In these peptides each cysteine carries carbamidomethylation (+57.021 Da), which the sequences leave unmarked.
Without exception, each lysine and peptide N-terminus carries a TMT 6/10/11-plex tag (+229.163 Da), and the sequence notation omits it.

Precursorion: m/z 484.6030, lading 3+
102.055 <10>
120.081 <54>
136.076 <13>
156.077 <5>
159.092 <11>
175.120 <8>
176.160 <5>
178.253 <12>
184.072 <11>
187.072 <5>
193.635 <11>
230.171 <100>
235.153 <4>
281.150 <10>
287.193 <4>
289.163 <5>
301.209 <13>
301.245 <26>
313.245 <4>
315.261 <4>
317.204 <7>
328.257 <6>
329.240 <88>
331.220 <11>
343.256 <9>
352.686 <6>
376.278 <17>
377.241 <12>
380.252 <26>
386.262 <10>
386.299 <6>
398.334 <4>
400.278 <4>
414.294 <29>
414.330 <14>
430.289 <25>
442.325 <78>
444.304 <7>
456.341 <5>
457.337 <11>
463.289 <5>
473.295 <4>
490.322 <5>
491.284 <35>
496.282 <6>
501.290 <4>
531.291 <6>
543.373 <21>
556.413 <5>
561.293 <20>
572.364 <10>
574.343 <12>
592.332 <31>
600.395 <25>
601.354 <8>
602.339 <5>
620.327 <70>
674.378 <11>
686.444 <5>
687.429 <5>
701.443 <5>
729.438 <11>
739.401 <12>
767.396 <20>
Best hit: TIQWYLENR
Estimated confidence: strong
Modifications: only the fixed ones; Formula: C64[13C]4H103N16[15N]O18; Precursor error: +6.9 ppm; Explained intensity: 19%; Bond coverage: 6 of 8; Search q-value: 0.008; Organism: Desulfitobacterium hafniense; Precursor neutral mass: 1450.787 Da
Annotation: imm. E at 102.055 | imm. Y at 136.076 | imm. W at 159.092 | y1 at 175.120 | tag ion at 230.171 | y2 at 289.163 | b1 at 331.220 | b2 at 444.304 | y4 at 531.291 | y8(2+) at 561.293 | b3 at 572.364

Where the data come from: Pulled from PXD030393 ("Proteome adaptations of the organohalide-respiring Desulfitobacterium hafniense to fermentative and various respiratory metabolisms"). Species of origin: Desulfitobacterium hafniense DCB-2. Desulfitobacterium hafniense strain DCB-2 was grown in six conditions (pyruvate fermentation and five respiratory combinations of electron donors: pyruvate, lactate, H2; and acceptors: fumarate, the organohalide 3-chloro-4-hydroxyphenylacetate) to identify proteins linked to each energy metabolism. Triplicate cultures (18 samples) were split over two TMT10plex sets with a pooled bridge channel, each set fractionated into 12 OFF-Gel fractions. Experimental condition: strain: DCB-2; material: cells; extract: OFF-Gel peptide fraction; fraction: 07. The digestion used trypsin. Acquisition: HCD on Orbitrap Fusion Lumos.